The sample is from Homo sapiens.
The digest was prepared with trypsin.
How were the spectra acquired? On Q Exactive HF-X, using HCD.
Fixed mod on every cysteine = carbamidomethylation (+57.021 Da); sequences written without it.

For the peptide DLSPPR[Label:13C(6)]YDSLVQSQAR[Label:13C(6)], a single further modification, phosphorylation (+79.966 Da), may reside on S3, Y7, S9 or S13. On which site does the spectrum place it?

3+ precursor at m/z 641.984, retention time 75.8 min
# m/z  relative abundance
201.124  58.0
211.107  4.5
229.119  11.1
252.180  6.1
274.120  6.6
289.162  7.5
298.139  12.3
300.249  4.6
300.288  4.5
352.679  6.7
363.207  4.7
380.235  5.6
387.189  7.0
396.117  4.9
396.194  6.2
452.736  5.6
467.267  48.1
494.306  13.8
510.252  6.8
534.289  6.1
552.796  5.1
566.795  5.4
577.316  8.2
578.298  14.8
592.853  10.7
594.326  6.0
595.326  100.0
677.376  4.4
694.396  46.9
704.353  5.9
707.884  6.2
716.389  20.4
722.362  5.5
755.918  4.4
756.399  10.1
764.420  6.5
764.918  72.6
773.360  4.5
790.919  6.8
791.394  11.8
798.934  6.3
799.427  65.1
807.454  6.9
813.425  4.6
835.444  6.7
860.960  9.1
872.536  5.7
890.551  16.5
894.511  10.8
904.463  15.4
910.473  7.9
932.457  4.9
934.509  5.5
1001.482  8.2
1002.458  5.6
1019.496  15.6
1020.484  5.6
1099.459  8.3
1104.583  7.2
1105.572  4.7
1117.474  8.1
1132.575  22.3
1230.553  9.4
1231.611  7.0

Result: site S3, DLS[Phospho]PPR[Label:13C(6)]YDSLVQSQAR[Label:13C(6)]. Looking at b3 at 396.117, y12(2+) at 716.389 and y13(2+) at 764.918, the match is with S3, not with Y7. y12(2+) at 716.389, y13(2+) at 764.918 and y8 at 894.511 can be explained by S3 but not by S9. There is a fit between y4 at 467.267, y5 at 595.326 and y13(2+) at 764.918 and S3, and none between y4 at 467.267, y5 at 595.326 and y13(2+) at 764.918 and S13.

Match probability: 0.99
Peaks accounted for:
* 595.326 = y5
* 764.918 = y13(2+)
* 799.427 = y14-98(2+)
* 201.124 = a2
* 467.267 = y4
* 694.396 = y6
* 1132.575 = b10-98
* 716.389 = y12(2+)
* 1019.496 = b9-98
* 578.298 = y5-17
* 298.139 = b3-98
* 229.119 = b2
* 894.511 = y8
* 756.399 = y13-17(2+)
* 1230.553 = b10
* 1099.459 = b9-18
* 577.316 = y5-18
* 1117.474 = b9
* 289.162 = y5-18(2+)
* 510.252 = b9-98(2+)
* 707.884 = y12-17(2+)
* 380.235 = y3
* 722.362 = internal PPR[Label:13C(6)]YDS
* 566.795 = b10-98(2+)
* 932.457 = b8-98
* 396.117 = b3
* 363.207 = y3-17
* 211.107 = b2-18
* 755.918 = y13-18(2+)